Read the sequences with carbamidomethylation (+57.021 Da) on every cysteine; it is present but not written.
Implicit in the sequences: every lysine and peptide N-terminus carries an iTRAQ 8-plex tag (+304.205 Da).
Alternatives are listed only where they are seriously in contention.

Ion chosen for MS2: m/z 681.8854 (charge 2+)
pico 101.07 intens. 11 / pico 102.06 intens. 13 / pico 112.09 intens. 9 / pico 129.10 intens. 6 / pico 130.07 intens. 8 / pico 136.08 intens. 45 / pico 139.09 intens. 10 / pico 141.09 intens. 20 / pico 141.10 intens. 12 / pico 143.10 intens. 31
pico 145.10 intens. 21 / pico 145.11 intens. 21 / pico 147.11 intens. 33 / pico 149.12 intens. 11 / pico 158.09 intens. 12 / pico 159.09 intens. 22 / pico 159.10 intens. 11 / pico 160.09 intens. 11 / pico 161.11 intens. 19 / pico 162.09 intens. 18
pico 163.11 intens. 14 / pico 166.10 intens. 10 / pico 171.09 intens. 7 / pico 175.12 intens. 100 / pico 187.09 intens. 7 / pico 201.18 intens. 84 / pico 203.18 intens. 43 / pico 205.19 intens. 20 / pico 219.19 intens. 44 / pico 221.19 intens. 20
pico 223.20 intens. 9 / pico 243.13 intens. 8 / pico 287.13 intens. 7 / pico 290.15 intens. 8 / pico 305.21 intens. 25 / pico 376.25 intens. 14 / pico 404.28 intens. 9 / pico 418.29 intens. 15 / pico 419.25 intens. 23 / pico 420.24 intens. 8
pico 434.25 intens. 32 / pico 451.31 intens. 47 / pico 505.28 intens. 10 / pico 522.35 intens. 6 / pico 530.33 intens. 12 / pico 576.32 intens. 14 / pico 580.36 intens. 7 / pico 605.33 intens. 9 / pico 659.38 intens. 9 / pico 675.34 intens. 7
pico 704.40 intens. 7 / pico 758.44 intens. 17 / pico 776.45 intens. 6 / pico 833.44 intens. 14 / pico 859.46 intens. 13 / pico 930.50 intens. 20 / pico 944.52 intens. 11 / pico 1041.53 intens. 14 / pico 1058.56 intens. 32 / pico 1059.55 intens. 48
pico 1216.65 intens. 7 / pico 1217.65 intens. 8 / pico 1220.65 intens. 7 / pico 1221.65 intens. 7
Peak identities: {"175.12": "y1 +R", "530.33": "y4 +ILE", "659.38": "y5 +E", "758.44": "y6 +V", "944.52": "y7 +W", "419.25": "b1 +N", "605.33": "b2 +W", "704.40": "b3 +V", "833.44": "b4 +E", "158.09": "y1-NH3", "287.13": "y2-NH3", "102.06": "imm E", "112.09": "imm R-NH3", "159.09": "imm W", "305.21": "intact tag"}
Peptide matches: {"NWVEILER": "99%"}
Formula: C55[13C]7H99N16[15N]O17
Calculated monoisotopic mass: 1361.7610 Da
Share of listed intensity explained: 25%
Bond coverage: 5 of 7
Protein match: Bicarbonate transport system ATP-binding protein (MAE_20010, B0JXJ6)
Position in protein: 593-600
Species: Microcystis aeruginosa

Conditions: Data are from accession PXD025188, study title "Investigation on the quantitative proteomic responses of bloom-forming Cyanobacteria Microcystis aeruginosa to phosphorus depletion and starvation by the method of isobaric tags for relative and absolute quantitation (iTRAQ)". This sample is of Microcystis aeruginosa origin. Experimental condition: strain: FACHB-905; material: cells; medium: BG-11 with varied phosphorus; time: 7 days; mixed conditions: phosphorus 5.4 mg/L (2 replicates), 0.054 mg/L (3 replicates), 0 mg/L (3 replicates); fraction: SCX fraction 5. Digested with trypsin. Run on Q Exactive HF, fragmented with HCD.